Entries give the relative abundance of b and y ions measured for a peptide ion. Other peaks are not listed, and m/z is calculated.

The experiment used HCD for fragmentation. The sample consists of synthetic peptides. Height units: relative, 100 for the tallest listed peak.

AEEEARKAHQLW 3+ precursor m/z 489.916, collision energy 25
201.087 (20.0) b2,
205.097 (15.0) y1,
318.181 (4.0) y2,
330.130 (1.0) b3,
446.240 (1.0) y3,
505.288 (5.0) y8++,
511.754 (4.0) b9++,
569.809 (10.0) y9++,
575.784 (9.0) b10++,
632.326 (51.0) b11++,
634.331 (100.0) y10++,
698.852 (38.0) y11++

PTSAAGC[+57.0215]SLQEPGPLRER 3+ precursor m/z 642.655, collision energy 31
175.119 (7.0) y1,
199.108 (18.0) b2,
286.140 (5.0) b3,
304.162 (1.0) y2,
357.177 (5.0) b4,
412.741 (16.0) y7++,
428.214 (2.0) b5,
541.291 (1.0) y9++,
597.833 (2.0) y10++,
641.349 (7.0) y11++,
721.364 (7.0) y12++,
749.875 (43.0) y13++,
785.394 (36.0) y14++,
820.912 (25.0) y15++,
824.474 (10.0) y7,
864.428 (100.0) y16++,
914.952 (64.0) y17++

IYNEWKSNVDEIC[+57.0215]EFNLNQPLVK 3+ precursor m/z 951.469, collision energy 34
147.113 (24.0) y1,
246.181 (25.0) y2,
277.155 (17.0) b2,
359.265 (4.0) y3,
391.198 (12.0) b3,
456.318 (100.0) y4,
520.240 (15.0) b4,
584.377 (6.0) y5,
625.296 (5.0) b10++,
689.817 (7.0) b11++,
698.420 (25.0) y6,
706.320 (12.0) b5,
746.359 (3.0) b12++,
811.504 (16.0) y7,
834.414 (4.0) b6,
921.446 (6.0) b7,
925.547 (20.0) y8,
1021.452 (3.0) b16++,
1035.489 (4.0) b8,
1072.615 (17.0) y9,
1134.558 (8.0) b9,
1201.658 (9.0) y10,
1249.585 (8.0) b10,
1361.688 (16.0) y11,
1378.627 (9.0) b11,
1491.711 (3.0) b12

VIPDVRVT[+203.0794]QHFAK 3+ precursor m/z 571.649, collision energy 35
147.113 (39.0) y1,
213.160 (100.0) b2,
218.150 (72.0) y2,
365.218 (67.0) y3,
502.277 (30.0) y4,
606.335 (4.0) b9++,
644.854 (84.0) y9++,
702.367 (8.0) y10++,
750.894 (65.0) y11++

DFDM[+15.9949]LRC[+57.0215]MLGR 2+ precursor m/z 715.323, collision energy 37
175.119 (100.0) y1,
232.140 (32.8) y2,
263.103 (35.8) b2,
345.224 (16.4) y3,
378.130 (31.3) b3,
453.244 (20.9) y7++,
476.265 (19.4) y4,
526.762 (16.4) y8++,
636.296 (44.8) y5,
657.809 (7.5) y10++,
792.397 (4.5) y6

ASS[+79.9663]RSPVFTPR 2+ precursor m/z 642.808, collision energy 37
159.076 (5.0) b2,
175.119 (49.0) y1,
272.172 (46.0) y2,
358.708 (16.0) y6++,
373.219 (17.0) y3,
402.224 (5.0) y7++,
480.275 (21.0) y8++,
520.288 (37.0) y4,
619.356 (14.0) y5,
716.409 (100.0) y6,
803.441 (81.0) y7

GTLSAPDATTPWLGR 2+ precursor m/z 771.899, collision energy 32
159.076 (2.9) b2,
232.140 (5.7) y2,
557.288 (14.3) y10++,
628.357 (20.0) y5,
729.404 (8.6) y6,
830.452 (8.6) y7,
901.489 (22.9) y8,
1016.516 (8.6) y9,
1113.569 (100.0) y10,
1184.606 (8.6) y11,
1271.638 (8.6) y12

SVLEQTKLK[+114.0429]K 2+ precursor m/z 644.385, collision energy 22
147.113 (15.0) y1,
187.108 (18.0) b2,
300.192 (15.0) b3,
389.251 (9.0) y2,
429.234 (10.0) b4,
494.793 (20.0) y7++,
502.335 (11.0) y3,
551.335 (100.0) y8++,
557.293 (5.0) b5,
571.332 (11.0) b9++,
600.869 (8.0) y9++,
630.430 (10.0) y4,
658.341 (8.0) b6,
731.477 (22.0) y5,
859.536 (26.0) y6,
899.520 (8.0) b8,
988.579 (20.0) y7,
1101.663 (22.0) y8,
1141.658 (27.0) b9

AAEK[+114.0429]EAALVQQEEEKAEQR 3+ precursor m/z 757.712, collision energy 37
143.081 (57.0) b2,
175.119 (39.0) y1,
272.124 (56.0) b3,
303.178 (98.0) y2,
316.180 (8.0) y5++,
432.220 (26.0) y3,
503.257 (75.0) y4,
509.744 (5.0) y8++,
514.262 (23.0) b4,
573.773 (6.0) y9++,
627.328 (13.0) b11++,
631.352 (63.0) y5,
637.802 (18.0) y10++,
643.305 (11.0) b5,
687.336 (26.0) y11++,
714.342 (10.0) b6,
743.878 (10.0) y12++,
760.395 (62.0) y6,
779.397 (20.0) y13++,
785.379 (22.0) b7,
814.916 (18.0) y14++,
879.437 (13.0) y15++,
889.437 (79.0) y7,
898.463 (20.0) b8,
997.531 (6.0) b9,
1018.480 (100.0) y8,
1146.539 (88.0) y9,
1274.597 (88.0) y10,
1373.666 (39.0) y11,
1486.750 (12.0) y12,
1557.787 (5.0) y13

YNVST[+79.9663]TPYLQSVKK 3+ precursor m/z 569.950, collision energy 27
147.113 (15.0) y1,
275.208 (7.0) y2,
278.114 (100.0) b2,
351.729 (7.0) y6++,
377.182 (12.0) b3,
461.308 (19.0) y4,
481.787 (32.0) y8++,
532.311 (16.0) y9++,
589.367 (27.0) y5,
666.334 (16.0) y11++,
702.451 (20.0) y6,
715.868 (67.0) y12++,
772.890 (32.0) y13++,
865.514 (9.0) y7,
962.567 (50.0) y8,
1063.615 (10.0) y9